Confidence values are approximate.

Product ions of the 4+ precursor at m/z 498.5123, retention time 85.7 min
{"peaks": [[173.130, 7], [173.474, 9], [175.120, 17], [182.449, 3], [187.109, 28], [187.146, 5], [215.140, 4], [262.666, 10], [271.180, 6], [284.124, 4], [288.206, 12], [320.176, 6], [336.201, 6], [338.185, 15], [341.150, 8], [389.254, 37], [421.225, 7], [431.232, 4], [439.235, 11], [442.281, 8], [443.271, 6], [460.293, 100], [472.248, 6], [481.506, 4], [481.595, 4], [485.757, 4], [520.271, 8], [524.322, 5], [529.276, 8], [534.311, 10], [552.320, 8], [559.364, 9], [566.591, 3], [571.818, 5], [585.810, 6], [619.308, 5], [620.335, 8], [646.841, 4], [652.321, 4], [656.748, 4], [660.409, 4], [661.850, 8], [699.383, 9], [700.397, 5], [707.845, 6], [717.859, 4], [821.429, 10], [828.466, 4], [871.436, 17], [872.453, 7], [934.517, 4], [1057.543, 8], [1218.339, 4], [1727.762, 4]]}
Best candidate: SLHTLFGDK[Carboxymethyl]LC[Carboxymethyl]TVATLR (prob. 0.75)
Marked peaks: 173.130 a2 | 175.120 y1 | 187.146 internal TL-CO | 215.140 internal TL | 271.180 y2-NH3 | 288.206 y2 | 320.176 b3-H2O | 338.185 b3 | 389.254 y3 | 421.225 b4-H2O | 439.235 b4 | 442.281 y4-H2O | 443.271 y4-NH3 | 460.293 y4 | 472.248 internal GDK[Carboxymethyl]L | 520.271 b9-H2O++ | 524.322 a5 | 529.276 b9++ | 534.311 b5-H2O | 552.320 b5 | 559.364 y5 | 585.810 b10++ | 646.841 y11++ | 660.409 y6 | 699.383 b6 | 707.845 b12-H2O++ | 821.429 y7 | 871.436 b8 | 934.517 y8 | 1057.543 b9

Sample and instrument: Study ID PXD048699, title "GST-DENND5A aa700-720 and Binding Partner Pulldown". The specimen is from Rattus norvegicus. enzyme=trypsin. Run on Orbitrap Fusion.